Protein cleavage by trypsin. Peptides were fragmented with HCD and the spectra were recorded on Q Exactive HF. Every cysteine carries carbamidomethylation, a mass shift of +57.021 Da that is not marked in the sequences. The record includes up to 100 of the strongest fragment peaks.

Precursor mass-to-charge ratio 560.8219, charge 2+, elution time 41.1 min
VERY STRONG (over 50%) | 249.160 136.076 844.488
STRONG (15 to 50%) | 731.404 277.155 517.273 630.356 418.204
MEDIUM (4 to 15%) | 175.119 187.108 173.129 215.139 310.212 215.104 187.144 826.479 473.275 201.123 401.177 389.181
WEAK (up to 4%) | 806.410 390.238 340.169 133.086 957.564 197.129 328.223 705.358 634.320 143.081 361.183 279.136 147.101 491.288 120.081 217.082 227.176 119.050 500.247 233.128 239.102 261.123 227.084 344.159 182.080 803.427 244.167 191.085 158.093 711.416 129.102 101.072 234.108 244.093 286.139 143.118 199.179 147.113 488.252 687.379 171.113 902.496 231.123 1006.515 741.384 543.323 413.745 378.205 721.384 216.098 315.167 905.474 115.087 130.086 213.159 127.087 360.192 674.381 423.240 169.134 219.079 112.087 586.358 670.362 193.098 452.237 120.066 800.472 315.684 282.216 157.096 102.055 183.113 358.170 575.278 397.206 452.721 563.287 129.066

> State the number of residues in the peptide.
Residue count: 10.

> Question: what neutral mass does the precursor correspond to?
By the relation M = (m/z − 1.00728) × 2, M is 1119.629 Da.

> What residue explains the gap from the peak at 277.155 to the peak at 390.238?
Gap: 113.083 | Match: leucine or isoleucine (L/I) | Residue mass: 113.084

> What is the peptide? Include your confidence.
YILTIVGGER [99%]

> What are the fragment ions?
102.06 E immonium; 112.09 R-NH3 immonium; 129.10 internal VG-CO; 136.08 Y immonium; 157.10 internal VG; 158.09 y1-NH3; 175.12 y1; 187.14 internal LT-CO; 197.13 internal LT-H2O; 199.18 internal IL-CO; 213.16 internal IV; 215.14 internal LT; 227.18 internal IL; 244.09 internal GGE; 249.16 a2; 277.16 b2; 310.21 internal ILT-H2O; 315.68 y6²⁺; 328.22 internal ILT; 344.16 y3-NH3; 361.18 y3; 390.24 b3; 401.18 y4-NH3; 413.75 y8-H2O²⁺; 418.20 y4; 473.28 b4-H2O; 491.29 b4; 500.25 y5-NH3; 517.27 y5; 586.36 b5-H2O; 630.36 y6; 731.40 y7; 826.48 y8-H2O; 844.49 y8; 957.56 y9

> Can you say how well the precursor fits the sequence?
We calculate m/z 560.8217, so the error is +0.4 ppm.

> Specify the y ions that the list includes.
y1, y3, y4, y5, y6, y7, y8 and y9.

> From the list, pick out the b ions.
b2, b3 and b4.

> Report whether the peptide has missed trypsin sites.
The peptide contains none.